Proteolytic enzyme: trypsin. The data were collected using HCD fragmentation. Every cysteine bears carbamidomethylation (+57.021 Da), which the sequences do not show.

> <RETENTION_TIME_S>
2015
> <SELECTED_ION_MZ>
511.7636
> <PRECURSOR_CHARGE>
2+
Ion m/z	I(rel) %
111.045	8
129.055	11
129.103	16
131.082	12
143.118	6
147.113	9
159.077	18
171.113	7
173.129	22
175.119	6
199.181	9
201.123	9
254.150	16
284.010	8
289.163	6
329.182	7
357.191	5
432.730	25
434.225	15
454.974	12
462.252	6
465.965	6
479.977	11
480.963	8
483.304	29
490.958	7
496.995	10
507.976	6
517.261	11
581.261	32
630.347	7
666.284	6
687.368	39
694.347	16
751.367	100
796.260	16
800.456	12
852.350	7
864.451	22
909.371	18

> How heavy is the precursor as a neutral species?
Subtract 1.00728 from the m/z and multiply the result by 2: 1021.513 Da.

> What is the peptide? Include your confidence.
ASLGIM(+15.99)GTEK [high]

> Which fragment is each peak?
129.103 (y1-18), 131.082 (a2), 143.118 (int LG-28), 147.113 (y1), 159.077 (b2), 171.113 (int LG), 173.129 (int SL-28), 201.123 (int SL), 254.150 (b3-18), 329.182 (b4), 432.730 (y8^2), 434.225 (y4), 517.261 (y5-64), 581.261 (y5), 630.347 (y6-64), 687.368 (y7-64), 694.347 (y6), 751.367 (y7), 800.456 (y8-64), 864.451 (y8)